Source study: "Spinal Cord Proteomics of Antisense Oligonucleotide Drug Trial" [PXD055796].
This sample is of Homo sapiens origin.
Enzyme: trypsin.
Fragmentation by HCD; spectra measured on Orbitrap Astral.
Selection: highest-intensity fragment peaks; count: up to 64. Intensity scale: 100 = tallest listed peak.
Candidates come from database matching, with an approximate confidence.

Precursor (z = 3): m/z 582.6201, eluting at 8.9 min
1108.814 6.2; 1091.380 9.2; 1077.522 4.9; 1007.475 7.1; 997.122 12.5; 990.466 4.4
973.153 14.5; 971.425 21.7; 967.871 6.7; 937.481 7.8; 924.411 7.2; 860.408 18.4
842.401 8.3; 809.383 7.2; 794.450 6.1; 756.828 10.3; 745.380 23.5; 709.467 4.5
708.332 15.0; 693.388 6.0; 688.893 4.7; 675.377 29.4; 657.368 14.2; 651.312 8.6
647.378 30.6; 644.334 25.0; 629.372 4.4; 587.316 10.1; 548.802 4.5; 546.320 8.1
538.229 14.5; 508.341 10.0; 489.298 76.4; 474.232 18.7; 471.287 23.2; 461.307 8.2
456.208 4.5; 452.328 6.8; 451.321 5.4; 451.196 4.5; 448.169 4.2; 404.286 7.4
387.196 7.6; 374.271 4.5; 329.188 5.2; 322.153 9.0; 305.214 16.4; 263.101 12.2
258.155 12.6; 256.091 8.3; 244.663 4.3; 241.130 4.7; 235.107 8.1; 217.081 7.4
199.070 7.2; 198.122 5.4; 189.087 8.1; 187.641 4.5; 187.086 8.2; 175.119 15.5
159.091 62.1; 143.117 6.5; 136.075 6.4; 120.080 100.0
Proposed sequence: (tmtpro)-PSWFDTGLSEM(ox)R
Est. probability: 0.99
Molecular formula: C71[13C]7H117N17[15N]2O24S
Theoretical neutral mass: 1744.8415 Da
Cleavages seen: 10 of 11
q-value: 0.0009
From protein: Alpha-crystallin B chain (CRYAB, P02511)
Position in protein: 58-69
Residues whose order the peaks leave open: P1-S2
Interpreted peaks:
1108.814 6.2 [unknown]; 1091.380 9.2 [unknown]; 1077.522 4.9 [b_7-H2O]; 1007.475 7.1 [y_9-CH4SO]; 997.122 12.5 [unknown]; 990.466 4.4 [unknown]
973.153 14.5 [unknown]; 971.425 21.7 [unknown]; 967.871 6.7 [unknown]; 937.481 7.8 [b_5]; 924.411 7.2 [y_8]; 860.408 18.4 [y_8-CH4SO]
842.401 8.3 [unknown]; 809.383 7.2 [y_7]; 794.450 6.1 [unknown]; 756.828 10.3 [unknown]; 745.380 23.5 [y_7-CH4SO]; 709.467 4.5 [unknown]
708.332 15.0 [y_6]; 693.388 6.0 [unknown]; 688.893 4.7 [unknown]; 675.377 29.4 [b_3]; 657.368 14.2 [b_3-H2O]; 651.312 8.6 [y_5]
647.378 30.6 [a_3]; 644.334 25.0 [y_6-CH4SO]; 629.372 4.4 [unknown]; 587.316 10.1 [y_5-CH4SO]; 548.802 4.5 [unknown]; 546.320 8.1 [unknown]
538.229 14.5 [y_4]; 508.341 10.0 [unknown]; 489.298 76.4 [b_2]; 474.232 18.7 [y_4-CH4SO]; 471.287 23.2 [b_2-H2O]; 461.307 8.2 [a_2]
456.208 4.5 [unknown]; 452.328 6.8 [unknown]; 451.321 5.4 [unknown]; 451.196 4.5 [y_3]; 448.169 4.2 [unknown]; 404.286 7.4 [unknown]
387.196 7.6 [y_3-CH4SO]; 374.271 4.5 [a_1]; 329.188 5.2 [unknown]; 322.153 9.0 [y_2]; 305.214 16.4 [cleaved tag]; 263.101 12.2 [internal FD]
258.155 12.6 [y_2-CH4SO]; 256.091 8.3 [unknown]; 244.663 4.3 [unknown]; 241.130 4.7 [unknown]; 235.107 8.1 [internal FD-CO]; 217.081 7.4 [internal DT]
199.070 7.2 [internal DT-H2O]; 198.122 5.4 [unknown]; 189.087 8.1 [internal DT-CO]; 187.641 4.5 [unknown]; 187.086 8.2 [unknown]; 175.119 15.5 [y_1]
159.091 62.1 [Imm-W]; 143.117 6.5 [unknown]; 136.075 6.4 [unknown]; 120.080 100.0 [Imm-F]